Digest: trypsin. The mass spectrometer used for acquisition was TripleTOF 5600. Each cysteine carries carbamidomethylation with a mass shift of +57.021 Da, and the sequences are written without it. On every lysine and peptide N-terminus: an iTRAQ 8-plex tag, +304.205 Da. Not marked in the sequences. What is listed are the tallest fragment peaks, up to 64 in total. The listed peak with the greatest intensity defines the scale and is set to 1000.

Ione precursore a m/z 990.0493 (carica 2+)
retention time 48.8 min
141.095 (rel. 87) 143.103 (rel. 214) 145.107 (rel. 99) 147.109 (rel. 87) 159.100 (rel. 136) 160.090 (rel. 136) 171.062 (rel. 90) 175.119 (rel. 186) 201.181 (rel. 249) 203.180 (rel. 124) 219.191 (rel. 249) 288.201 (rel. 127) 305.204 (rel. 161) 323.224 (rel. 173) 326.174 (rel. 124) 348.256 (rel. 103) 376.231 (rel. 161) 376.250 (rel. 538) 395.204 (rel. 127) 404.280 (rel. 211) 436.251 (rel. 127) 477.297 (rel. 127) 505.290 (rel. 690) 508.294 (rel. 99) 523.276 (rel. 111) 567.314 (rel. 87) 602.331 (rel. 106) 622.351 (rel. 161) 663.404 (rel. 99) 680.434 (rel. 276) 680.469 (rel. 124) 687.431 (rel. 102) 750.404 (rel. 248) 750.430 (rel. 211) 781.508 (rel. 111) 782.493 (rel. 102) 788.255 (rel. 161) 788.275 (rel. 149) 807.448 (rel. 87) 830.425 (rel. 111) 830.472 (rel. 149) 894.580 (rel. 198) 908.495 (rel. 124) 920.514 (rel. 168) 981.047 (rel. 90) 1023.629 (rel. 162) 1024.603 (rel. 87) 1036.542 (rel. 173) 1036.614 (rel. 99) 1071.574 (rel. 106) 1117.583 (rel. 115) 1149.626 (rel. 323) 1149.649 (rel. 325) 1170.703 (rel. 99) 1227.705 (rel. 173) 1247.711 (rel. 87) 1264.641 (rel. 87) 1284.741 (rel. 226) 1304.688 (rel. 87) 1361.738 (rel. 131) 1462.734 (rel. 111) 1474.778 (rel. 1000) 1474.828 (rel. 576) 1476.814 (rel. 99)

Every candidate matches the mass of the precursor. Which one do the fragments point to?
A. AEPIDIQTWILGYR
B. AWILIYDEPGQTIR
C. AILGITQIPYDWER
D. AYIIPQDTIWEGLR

The answer is AEPIDIQTWILGYR, option A.

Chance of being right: 99%
Ion assignments: 175.119 [y(1)], 326.174 [internal-PID], 348.256 [a(1)], 376.250 [b(1)], 395.204 [y(3)], 477.297 [a(2)], 505.290 [b(2)], 508.294 [y(4)], 567.314 [internal-PIDIQ], 807.448 [y(6)], 830.472 [b(5)], 908.495 [y(7)], 981.047 [p-H2O^2], 1036.542 [y(8)], 1149.649 [y(9)], 1474.828 [y(12)]